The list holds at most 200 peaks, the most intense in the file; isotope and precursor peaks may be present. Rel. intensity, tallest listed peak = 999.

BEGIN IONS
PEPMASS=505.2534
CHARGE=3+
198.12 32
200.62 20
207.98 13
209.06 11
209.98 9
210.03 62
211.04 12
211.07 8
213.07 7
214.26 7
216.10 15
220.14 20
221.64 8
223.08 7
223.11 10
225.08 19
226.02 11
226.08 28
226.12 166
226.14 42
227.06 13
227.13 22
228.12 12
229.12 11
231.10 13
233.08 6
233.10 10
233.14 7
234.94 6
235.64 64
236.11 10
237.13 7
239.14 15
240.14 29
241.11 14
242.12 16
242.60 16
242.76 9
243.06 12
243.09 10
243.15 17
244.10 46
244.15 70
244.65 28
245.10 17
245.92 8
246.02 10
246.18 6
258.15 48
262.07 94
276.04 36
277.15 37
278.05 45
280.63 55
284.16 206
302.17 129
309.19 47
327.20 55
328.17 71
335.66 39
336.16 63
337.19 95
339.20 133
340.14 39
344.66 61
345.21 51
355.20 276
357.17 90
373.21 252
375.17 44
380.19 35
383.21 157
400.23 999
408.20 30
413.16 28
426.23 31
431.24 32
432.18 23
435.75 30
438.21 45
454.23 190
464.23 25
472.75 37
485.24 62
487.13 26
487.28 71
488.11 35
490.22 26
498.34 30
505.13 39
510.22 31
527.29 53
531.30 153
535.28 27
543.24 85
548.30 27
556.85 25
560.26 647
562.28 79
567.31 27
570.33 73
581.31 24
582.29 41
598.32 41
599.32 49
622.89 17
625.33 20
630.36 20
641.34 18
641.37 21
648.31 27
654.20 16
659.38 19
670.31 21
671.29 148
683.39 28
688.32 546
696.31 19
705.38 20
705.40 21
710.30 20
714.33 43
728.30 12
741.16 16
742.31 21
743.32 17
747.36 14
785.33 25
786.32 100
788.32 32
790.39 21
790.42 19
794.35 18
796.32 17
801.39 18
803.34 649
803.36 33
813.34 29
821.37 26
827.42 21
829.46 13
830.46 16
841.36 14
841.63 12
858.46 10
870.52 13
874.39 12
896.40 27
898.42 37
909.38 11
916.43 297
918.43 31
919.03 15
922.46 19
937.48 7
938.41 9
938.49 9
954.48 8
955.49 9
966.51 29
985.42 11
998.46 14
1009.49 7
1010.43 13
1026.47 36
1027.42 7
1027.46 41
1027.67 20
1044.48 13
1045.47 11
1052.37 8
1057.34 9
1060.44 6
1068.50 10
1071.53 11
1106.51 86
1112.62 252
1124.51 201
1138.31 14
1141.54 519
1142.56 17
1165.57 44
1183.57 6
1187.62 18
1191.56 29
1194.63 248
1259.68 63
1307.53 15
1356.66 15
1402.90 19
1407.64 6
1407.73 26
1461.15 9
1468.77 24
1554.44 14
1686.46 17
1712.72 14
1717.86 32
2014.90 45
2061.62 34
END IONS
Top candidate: ISTAPQLDQC(+57.02)PQR (0.99)
Formula: C62H104N20O22S | Monoisotopic mass: 1512.7355 Da | Precursor error: +1.9 ppm | Backbone bonds with an ion: 8 of 12 | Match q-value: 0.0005 | Species: Saccharomyces cerevisiae | Neutral mass: 1512.738 Da | Order not shown by the fragments: I1-T3, P11-R13
Assignments:
* 400.23 = y_3
* 560.26 = y_4
* 280.63 = y_4(2+)
* 688.32 = y_5
* 803.34 = y_6
* 916.43 = y_7
* 1044.48 = y_8
* 1141.54 = y_9
* 302.17 = b_3
* 373.21 = b_4
* 598.32 = b_6
* 383.21 = y_3-NH3
* 543.24 = y_4-NH3
* 671.29 = y_5-NH3
* 786.32 = y_6-NH3
* 898.42 = y_7-H2O
* 1026.47 = y_8-H2O
* 1027.46 = y_8-NH3
* 1124.51 = y_9-NH3
* 648.31 = y_11-H2O(2+)
* 284.16 = b_3-H2O
* 355.20 = b_4-H2O
* 345.21 = a_4
* 570.33 = a_6
* 198.12 = internal-PQ-CO
* 226.12 = internal-PQ
* 357.17 = internal-QLD
* 454.23 = internal-PQLD
* 582.29 = internal-PQLDQ

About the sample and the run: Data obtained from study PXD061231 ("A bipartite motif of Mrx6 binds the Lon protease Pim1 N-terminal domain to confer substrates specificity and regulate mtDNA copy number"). Organism of origin: Saccharomyces cerevisiae. Experimental condition: material: mitochondria. Protein cleavage by trypsin. MS used: impact II. These are deconvoluted peaks, so an ion of higher charge, the precursor included, can appear at its 1+ m/z.